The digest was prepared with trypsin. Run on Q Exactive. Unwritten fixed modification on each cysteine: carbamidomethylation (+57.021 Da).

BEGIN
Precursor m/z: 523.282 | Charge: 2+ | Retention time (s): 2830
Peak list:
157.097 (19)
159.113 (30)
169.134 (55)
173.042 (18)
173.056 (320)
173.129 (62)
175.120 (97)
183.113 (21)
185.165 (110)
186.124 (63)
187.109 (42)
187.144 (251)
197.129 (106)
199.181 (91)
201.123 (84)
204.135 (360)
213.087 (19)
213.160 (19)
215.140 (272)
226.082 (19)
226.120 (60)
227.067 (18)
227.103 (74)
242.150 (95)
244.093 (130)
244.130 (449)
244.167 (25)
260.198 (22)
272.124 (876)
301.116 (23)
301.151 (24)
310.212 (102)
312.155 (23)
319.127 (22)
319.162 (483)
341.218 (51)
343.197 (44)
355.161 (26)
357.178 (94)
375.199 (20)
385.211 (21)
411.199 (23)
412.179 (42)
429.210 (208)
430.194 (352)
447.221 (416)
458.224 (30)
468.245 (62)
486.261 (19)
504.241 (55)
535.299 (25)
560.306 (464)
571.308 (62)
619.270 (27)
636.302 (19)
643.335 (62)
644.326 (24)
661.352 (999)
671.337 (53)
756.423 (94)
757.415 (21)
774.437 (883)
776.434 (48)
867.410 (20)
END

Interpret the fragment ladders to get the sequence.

The precursor sits at m/z 523.282 with charge 2+, so the neutral mass is 1044.549 Da.

y fragments, read from the C-terminus, starting with one water and one proton (19.018):
y2 204.135: +185.117 = a gap, perhaps G + K
y3 319.162: +115.027 = D
y4 447.221: +128.059 = Q
y5 560.306: +113.085 = L/I
y6 661.352: +101.046 = T
y7 774.437: +113.085 = L/I
Step from the final y ion to the whole peptide (MH+): 271.12 = a gap, perhaps D + R

The b ladder begins at 1.007 (a proton) and is read from the N-terminus:
b2 173.056: +172.049 = a gap, perhaps D + G
b3 272.124: +99.068 = V
b4 385.211: +113.087 = L/I
b5 486.261: +101.050 = T

That gives <gap 172.049>VLTLQD<gap 185.117>; these steps do not settle the rest. I and L are not distinguished.

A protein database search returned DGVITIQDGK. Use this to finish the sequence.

172.049 = DG (calculated 172.048)
185.117 = GK (calculated 185.116)
The peptide's calculated mass is 1044.545 Da.

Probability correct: 0.99
Peak identities: 661.352: y6, 774.437: y7, 272.124: b3, 319.162: y3, 560.306: y5, 244.130: a3, 447.221: y4, 204.135: y2, 430.194: y4-NH3, 173.056: b2, 215.140: internal IT, 187.144: internal IT-CO, 429.210: y4-H2O, 244.093: internal QD, 185.165: internal VI-CO, 197.129: internal IT-H2O, 242.150: internal IQ, 756.423: y7-H2O, 357.178: internal IQD, 186.124: y2-H2O, 468.245: b5-H2O, 343.197: internal TIQ, 187.109: y2-NH3, 458.224: internal TIQD, 301.151: y3-H2O, 644.326: y6-NH3, 301.116: internal QDG, 757.415: y7-NH3, 385.211: b4, 486.261: b5, 213.160: internal VI, 157.097: internal GV